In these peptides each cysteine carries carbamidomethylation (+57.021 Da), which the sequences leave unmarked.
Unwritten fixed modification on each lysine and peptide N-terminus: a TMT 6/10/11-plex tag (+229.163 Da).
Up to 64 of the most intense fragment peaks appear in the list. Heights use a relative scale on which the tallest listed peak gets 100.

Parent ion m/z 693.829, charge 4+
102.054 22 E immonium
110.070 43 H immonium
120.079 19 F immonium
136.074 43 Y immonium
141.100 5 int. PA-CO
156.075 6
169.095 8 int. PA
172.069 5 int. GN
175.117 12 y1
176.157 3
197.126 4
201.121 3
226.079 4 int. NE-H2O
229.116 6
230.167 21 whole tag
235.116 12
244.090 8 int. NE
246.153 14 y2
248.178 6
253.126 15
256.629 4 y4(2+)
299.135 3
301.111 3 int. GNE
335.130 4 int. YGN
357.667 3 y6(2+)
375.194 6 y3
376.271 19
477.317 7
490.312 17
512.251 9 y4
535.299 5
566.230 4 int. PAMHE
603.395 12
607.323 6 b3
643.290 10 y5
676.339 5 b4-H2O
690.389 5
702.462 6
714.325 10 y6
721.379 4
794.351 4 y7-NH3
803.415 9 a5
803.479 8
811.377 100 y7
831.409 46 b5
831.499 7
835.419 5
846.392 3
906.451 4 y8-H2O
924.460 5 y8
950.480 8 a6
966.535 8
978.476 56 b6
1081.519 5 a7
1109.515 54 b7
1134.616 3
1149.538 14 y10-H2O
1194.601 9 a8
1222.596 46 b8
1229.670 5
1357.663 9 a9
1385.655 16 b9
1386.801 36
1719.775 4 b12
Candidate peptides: {"DVYSHFMLYYGNELPAMHEAR": "confident"}
PTMs: only the fixed ones
Formula: C123[13C]4H183N30[15N]O35S2
Backbone bonds with an ion: 15 of 20
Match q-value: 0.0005
Precursor neutral mass: 2771.287 Da

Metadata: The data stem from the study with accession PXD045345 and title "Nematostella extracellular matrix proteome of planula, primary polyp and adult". This sample is of Nematostella vectensis origin. Recorded for this sample: material: decellularized mesoglea (extracellular matrix). The peptides result from digestion with trypsin. These spectra were measured on Q Exactive.